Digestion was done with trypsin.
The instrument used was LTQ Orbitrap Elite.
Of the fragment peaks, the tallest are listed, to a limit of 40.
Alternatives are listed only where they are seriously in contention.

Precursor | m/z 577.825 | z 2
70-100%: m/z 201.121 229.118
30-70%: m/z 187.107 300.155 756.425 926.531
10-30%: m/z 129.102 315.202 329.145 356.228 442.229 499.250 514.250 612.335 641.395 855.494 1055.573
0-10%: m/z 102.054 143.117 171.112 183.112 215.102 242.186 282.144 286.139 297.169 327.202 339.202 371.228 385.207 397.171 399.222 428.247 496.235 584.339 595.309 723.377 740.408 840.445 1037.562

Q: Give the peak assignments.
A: y2+ (187.107), y3+ (315.202), y6+ (641.395), y7+ (756.425), y8+ (855.494), y8++ (428.247), y9+ (926.531), y10+ (1055.573), b2+ (229.118), b3+ (300.155), b4+ (399.222), b5+ (514.250), b8+ (840.445), y10-H2O+ (1037.562), b3-H2O+ (282.144), b5-H2O+ (496.235), b6-H2O+ (595.309), a2+ (201.121), a4+ (371.228), internal-AV-CO (143.117), internal-AV (171.112), internal-VD (215.102), internal-LK (242.186), internal-AVD (286.139), internal-VNL (327.202), internal-DVN (329.145), internal-NLK (356.228), internal-AVDV (385.207), internal-DVNL (442.229), immonium E (102.054)

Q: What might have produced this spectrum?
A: VEAVDVNLKPA
Confidence: high, 99%